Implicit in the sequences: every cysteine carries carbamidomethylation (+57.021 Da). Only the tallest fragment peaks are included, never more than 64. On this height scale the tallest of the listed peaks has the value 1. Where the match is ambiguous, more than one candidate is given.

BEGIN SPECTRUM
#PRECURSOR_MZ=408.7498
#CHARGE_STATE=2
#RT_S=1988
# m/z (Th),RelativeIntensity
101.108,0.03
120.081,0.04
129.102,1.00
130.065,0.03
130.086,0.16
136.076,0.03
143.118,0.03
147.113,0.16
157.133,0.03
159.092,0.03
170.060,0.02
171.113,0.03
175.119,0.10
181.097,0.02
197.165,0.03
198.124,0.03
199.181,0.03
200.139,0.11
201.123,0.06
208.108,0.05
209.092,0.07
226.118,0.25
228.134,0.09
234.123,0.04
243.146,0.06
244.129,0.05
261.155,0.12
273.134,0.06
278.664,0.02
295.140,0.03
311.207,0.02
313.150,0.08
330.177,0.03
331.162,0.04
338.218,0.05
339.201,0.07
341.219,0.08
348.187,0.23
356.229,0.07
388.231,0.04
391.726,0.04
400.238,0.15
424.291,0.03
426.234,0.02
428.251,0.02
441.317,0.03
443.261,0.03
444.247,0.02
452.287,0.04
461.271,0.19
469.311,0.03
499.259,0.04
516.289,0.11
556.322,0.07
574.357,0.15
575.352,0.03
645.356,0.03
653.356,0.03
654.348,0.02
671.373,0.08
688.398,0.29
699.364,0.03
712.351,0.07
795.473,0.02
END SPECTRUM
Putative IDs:
1. KNISLNK (40%)
2. KINSLNK (35%)
The peaks leave doubt about the order of one residue pair.
Explained peaks, assuming the first: 129.102 (y1-H2O); 688.398 (y6); 226.118 (b2-NH3); 461.271 (y4); 147.113 (y1); 130.086 (y1-NH3); 574.357 (y5); 400.238 (prec-NH3(2+)); 261.155 (y2); 671.373 (y6-NH3); 339.201 (b3-NH3); 356.229 (b3); 243.146 (b2); 244.129 (y2-NH3); 338.218 (b3-H2O); 101.108 (a1); 443.261 (b4); 653.356 (b6-NH3); 428.251 (int(NISL)); 444.247 (y4-NH3); 426.234 (b4-NH3)

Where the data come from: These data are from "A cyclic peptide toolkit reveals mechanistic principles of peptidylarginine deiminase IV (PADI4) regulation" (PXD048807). Source species: Mus musculus. The sample: strain: E14 mouse embryonic stem cells; material: cell lysate; genotype: stable expression of human PADI4; extract: cyclic peptide pull-down. Enzyme: trypsin. Which instrument and fragmentation? Q Exactive and HCD.